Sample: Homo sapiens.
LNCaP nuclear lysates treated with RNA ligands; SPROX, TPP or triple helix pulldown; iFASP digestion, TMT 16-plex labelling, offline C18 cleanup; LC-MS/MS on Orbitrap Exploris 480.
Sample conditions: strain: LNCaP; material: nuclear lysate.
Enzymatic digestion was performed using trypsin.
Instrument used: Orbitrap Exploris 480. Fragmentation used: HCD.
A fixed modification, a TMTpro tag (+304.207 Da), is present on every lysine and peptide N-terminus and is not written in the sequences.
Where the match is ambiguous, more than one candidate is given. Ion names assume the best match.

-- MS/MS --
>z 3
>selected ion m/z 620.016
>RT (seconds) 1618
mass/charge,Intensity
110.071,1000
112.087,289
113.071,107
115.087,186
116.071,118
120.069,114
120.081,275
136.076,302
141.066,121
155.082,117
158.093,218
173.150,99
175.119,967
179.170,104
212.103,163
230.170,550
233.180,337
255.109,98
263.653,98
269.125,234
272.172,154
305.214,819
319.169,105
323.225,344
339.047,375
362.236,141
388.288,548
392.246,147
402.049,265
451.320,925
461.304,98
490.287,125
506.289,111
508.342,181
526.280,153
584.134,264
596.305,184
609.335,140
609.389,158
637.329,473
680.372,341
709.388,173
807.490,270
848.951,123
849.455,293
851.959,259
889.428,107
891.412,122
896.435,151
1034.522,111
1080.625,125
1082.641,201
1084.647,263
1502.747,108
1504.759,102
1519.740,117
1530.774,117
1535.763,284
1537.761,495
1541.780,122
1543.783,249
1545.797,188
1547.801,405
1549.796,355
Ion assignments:
  451.32 y1 +K
  508.34 y2 +G
  609.39 y3 +T
  807.49 y5 +PT
  392.25 b1 +S
  596.31 b3 +CT
  709.39 b4 +L
  526.28 b7++ +ARD
  1034.52 b7-NH3
  112.09 immonium R-NH3
  305.21 intact tag
Leading candidate: SCTLARDPTTGK
Posterior probability: 90%
Not ruled out: n/a
Calculated mass: 1857.0275 Da
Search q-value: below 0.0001
Taxon: Homo sapiens